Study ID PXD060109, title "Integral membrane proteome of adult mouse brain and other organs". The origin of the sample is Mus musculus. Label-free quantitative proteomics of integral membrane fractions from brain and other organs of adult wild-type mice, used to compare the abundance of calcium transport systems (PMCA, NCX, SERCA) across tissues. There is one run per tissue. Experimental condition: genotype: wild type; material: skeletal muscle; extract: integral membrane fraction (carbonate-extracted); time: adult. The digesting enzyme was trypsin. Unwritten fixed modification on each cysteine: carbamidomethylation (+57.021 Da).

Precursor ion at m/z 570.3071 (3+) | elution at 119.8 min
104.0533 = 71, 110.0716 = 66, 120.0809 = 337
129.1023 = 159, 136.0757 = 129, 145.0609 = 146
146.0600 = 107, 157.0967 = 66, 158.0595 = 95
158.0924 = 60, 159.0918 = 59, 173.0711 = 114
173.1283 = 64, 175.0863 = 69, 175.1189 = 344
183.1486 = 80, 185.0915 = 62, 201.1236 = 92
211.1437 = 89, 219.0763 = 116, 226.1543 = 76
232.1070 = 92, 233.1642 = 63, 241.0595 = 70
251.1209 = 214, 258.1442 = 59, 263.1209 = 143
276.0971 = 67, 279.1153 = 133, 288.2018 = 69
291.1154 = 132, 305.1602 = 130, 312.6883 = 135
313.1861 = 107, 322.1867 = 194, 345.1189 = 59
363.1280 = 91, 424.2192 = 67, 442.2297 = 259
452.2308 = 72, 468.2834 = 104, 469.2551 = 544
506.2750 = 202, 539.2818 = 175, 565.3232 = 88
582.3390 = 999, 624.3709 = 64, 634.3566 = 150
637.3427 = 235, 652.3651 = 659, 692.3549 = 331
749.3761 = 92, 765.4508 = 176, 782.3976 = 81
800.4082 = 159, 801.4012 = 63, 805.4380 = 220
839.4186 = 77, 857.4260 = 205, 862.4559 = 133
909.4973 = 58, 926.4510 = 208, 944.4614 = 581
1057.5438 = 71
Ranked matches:
  SPKEPLISGW[+31.9898]LFFR (confidence 90%)
Mods: dioxidation on W10; Molecular formula: C82H121N19O21; Calculated mass: 1707.8984 Da; Precursor error: +0.6 ppm; Share of listed intensity explained: 64%; Cleavages seen: 12 of 13; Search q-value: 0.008; Protein: Sarcoplasmic/endoplasmic reticulum calcium ATPase 1 (Atp2a1, Q8R429); Location: 823-836; Organism: Mus musculus; Precursor neutral mass: 1707.899 Da; Stretches of unproven order: S1-P2
Explained peaks:
- y1, 175.1189
- y2, 322.1867
- y3, 469.2551
- y4, 582.3390
- y5, 800.4082
- y6, 857.4260
- y7, 944.4614
- y8, 1057.5438
- b2, 185.0915
- b3, 313.1861
- b3^2+, 157.0967
- b4, 442.2297
- b5, 539.2818
- b6, 652.3651
- b7, 765.4508
- b9, 909.4973
- y1-NH3, 158.0924
- y2-NH3, 305.1602
- y3-NH3, 452.2308
- y7-H2O, 926.4510
- b4-H2O, 424.2192
- a6, 624.3709
- int(SG), 145.0609
- int(IS-CO), 173.1283
- int(PL-CO), 183.1486
- int(IS), 201.1236
- int(PL), 211.1437
- int(PK), 226.1543
- int(KE), 258.1442
- int(GW[+31.9898]), 276.0971
- int(SGW[+31.9898]-H2O), 345.1189
- int(SGW[+31.9898]), 363.1280
- int(KEPL), 468.2834
- immonium F, 120.0809
- immonium W, 159.0918